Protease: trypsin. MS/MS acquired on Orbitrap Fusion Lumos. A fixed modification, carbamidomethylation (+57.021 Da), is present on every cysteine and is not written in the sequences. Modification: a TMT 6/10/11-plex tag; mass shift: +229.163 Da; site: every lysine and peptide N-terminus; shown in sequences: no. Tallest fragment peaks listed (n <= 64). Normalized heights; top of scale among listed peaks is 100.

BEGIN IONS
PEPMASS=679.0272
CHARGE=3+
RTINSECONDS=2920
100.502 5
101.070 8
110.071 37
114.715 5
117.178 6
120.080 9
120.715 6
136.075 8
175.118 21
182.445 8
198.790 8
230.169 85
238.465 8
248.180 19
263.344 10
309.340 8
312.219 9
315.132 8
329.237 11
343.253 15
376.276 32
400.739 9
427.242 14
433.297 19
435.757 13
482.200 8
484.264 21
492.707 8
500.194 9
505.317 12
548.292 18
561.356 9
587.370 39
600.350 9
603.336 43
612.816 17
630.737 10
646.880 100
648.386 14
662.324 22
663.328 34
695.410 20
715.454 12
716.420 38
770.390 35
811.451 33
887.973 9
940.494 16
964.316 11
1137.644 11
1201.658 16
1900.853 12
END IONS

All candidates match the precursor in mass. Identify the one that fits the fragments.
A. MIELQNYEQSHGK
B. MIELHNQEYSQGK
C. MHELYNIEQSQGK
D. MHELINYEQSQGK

Choose B, MIELHNQEYSQGK.

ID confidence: 98%
Ions assigned: imm. Q (101.070) | imm. H (110.071) | imm. Y (136.075) | tag ion (230.169) | y1 (376.276) | b5++ (427.242) | y2 (433.297) | b6++ (484.264) | b7++ (548.292) | y3 (561.356) | b3 (603.336) | b8++ (612.816) | y4 (648.386) | b4 (716.420) | y5 (811.451) | y6 (940.494)